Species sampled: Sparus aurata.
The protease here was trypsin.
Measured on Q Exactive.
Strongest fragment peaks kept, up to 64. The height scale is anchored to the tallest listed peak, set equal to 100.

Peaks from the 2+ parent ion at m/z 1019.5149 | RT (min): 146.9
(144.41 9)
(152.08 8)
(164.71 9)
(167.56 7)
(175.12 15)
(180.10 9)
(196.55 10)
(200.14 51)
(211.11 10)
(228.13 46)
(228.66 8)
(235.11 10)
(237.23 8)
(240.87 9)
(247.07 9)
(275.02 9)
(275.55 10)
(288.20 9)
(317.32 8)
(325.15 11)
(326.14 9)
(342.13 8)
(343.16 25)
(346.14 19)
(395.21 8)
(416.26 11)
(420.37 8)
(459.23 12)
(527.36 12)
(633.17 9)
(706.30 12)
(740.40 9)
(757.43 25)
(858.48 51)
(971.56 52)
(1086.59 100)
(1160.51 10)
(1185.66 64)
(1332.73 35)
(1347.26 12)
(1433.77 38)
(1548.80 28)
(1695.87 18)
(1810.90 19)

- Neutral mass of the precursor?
  Multiplying (m/z − 1.00728) by 2 gives a neutral mass of 2037.015 Da.

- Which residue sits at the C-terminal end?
  R, that is, arginine.

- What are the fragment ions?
  175.12  y1 +R
288.20  y2 +L
416.26  y3 +Q
757.43  y6 +NNL
858.48  y7 +T
971.56  y8 +L
1086.59  y9 +D
1185.66  y10 +V
1332.73  y11 +F
1433.77  y12 +T
1548.80  y13 +D
1695.87  y14 +F
1810.90  y15 +D
228.13  b2 +NL
343.16  b3 +D
706.30  b6 +FDT
740.40  y6-NH3
211.11  b2-NH3
325.15  b3-H2O
326.14  b3-NH3
200.14  a2

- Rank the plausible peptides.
  NLDFDTFVDLTNNLQLR
Confidence in the match: secure

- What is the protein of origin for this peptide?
  Carboxylesterase type B domain-containing protein (A0A671U713), residues 707 to 723; it is shared, with other genes numbering 7.